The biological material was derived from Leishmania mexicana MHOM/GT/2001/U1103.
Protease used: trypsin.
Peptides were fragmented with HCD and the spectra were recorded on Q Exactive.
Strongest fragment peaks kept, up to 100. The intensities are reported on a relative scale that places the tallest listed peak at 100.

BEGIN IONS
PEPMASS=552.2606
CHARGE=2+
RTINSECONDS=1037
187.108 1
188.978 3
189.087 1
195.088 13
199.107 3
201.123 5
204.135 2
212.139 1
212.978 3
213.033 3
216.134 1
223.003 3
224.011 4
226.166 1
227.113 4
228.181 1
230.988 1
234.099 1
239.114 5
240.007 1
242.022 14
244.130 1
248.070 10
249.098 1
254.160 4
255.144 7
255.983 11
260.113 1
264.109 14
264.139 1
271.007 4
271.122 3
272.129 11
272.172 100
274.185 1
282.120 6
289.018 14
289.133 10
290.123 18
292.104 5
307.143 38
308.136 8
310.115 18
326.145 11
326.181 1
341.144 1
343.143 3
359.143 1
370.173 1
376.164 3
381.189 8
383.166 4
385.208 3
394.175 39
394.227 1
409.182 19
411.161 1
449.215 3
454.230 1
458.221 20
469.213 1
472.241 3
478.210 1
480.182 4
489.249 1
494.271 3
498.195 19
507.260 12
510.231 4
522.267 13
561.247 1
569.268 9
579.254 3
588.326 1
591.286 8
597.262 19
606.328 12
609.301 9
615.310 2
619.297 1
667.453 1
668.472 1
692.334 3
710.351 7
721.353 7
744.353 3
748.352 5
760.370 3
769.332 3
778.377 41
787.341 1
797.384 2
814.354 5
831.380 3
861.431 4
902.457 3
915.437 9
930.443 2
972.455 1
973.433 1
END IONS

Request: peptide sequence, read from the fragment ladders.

The precursor m/z of 552.2606 at charge 2+ translates to a neutral mass of 1102.507 Da.

Take water plus a proton (19.018) as the start and read the y series from the C-terminus:
y2 307.143: +288.125 = a gap that could be C(+57.02) + K
y3 394.175: +87.032 = S
y4 507.260: +113.085 = L/I
y5 606.328: +99.068 = V
y6 721.353: +115.025 = D
y7 778.377: +57.024 = G
y8 915.437: +137.060 = H
What is left from the last y ion to MH+: 188.08 = a gap that could be G + M, or S + T

Reading from the N-terminal end, the b series starts at a proton (1.007):
b2 189.087: +188.080 = a gap that could be G + M, or S + T
b3 326.145: +137.058 = H
b4 383.166: +57.021 = G
b5 498.195: +115.029 = D
b6 597.262: +99.067 = V
b7 710.351: +113.089 = L/I
b8 797.384: +87.033 = S
Mass difference, last b ion to MH+ minus H2O: 288.12 = a gap that could be C(+57.02) + K

Partial sequence: [188.080 Da]HGDVLS[288.125 Da]. L = Leu or Ile.

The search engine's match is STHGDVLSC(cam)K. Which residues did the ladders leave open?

- ST: calculated 188.080, observed 188.080
- C(cam)K: calculated 288.126, observed 288.125
Peptide mass: 1102.508 Da (calculated).

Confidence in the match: 99%
Peak identities: 189.087 b2+; 195.088 HG internal; 201.123 LS internal; 239.114 TH internal; 248.070 SC(cam) internal; 289.133 y2-H2O+; 307.143 y2+; 308.136 b3-H2O+; 310.115 HGD internal; 326.145 b3+; 376.164 y3-H2O+; 383.166 b4+; 385.208 GDVL internal; 394.175 y3+; 409.182 HGDV internal; 411.161 THGD internal; 449.215 y8-H2O++; 458.221 y8++; 480.182 b5-H2O+; 489.249 y4-H2O+; 498.195 b5+; 507.260 y4+; 569.268 a6+; 579.254 b6-H2O+; 597.262 b6+; 606.328 y5+; 692.334 b7-H2O+; 710.351 b7+; 721.353 y6+; 760.370 y7-H2O+; 778.377 y7+; 797.384 b8+; 915.437 y8+
Looks chimeric with: SRIEEESVR, charge 2, m/z 552.78; its peaks: 274.185 y2+; 615.310 b5+; 744.353 b6+; 748.352 y6+; 831.380 b7+; 861.431 y7+